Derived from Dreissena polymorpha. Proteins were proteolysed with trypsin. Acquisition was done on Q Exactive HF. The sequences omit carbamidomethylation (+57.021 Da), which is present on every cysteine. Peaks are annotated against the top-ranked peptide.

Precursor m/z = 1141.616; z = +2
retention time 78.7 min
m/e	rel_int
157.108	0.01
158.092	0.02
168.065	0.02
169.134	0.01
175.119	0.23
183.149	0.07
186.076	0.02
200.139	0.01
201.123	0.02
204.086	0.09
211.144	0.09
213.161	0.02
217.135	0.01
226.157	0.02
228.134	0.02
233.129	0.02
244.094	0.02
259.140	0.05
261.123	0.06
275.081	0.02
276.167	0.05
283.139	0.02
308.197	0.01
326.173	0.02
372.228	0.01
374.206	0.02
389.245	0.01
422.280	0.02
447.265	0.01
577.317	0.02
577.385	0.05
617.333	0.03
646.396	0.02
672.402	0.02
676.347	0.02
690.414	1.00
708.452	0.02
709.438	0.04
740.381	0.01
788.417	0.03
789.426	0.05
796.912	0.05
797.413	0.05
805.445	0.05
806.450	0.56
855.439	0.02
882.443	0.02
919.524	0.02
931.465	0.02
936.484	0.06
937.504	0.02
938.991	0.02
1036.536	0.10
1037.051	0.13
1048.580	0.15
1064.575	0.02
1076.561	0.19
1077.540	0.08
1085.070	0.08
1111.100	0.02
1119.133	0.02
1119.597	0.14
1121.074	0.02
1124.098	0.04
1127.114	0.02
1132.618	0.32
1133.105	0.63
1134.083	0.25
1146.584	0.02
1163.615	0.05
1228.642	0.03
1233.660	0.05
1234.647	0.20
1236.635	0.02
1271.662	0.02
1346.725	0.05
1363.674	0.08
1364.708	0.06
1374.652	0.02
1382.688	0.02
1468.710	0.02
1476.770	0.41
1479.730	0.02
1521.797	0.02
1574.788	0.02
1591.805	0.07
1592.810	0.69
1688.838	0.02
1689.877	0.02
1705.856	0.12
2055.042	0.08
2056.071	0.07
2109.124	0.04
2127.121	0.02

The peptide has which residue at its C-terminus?
R, arginine.

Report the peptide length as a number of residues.
20 amino acid residues.

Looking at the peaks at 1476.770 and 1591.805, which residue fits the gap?
The gap equals 115.035 and corresponds to aspartate (D), which has a residue mass of 115.027.

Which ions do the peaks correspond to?
690.414: y6; 1592.810: b14; 1133.105: precursor-17^2; 806.450: b7; 1476.770: y13; 1132.618: precursor-18^2; 175.119: y1; 1234.647: y11; 1076.561: y19-17^2; 1048.580: b9; 1705.856: y15; 1036.536: y18^2; 211.144: b2; 1085.070: y19^2; 1363.674: y12; 2055.042: y18-17; 1591.805: y14; 183.149: a2; 936.484: y8; 259.140: y2-17; 1233.660: b11; 789.426: b7-17; 577.385: b5; 1346.725: b12; 1163.615: y10; 797.413: b14^2 13C; 805.445: y7; 276.167: y2; 796.912: b14^2; 617.333: b11^2; 788.417: y7-17; 1146.584: y10-17; 1574.788: b14-18; 158.092: y1-17; 228.134: internal-NI; 919.524: b8; 672.402: y6-18; 201.123: internal-LS; 931.465: y16^2; 938.991: b17-17^2; 157.108: y1-18; 308.197: b3; 200.139: internal-NI-28; 389.245: y3; 372.228: y3-17

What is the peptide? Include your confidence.
IPPLRNDIEANIMDLSTITR, probability 99%

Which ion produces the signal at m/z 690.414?
The m/z 690.414 peak is y6, meaning the last 6 residues (LSTITR), charge 1+.

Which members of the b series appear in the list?
b2, b3, b5, b7, b8, b9, b11, b12 and b14.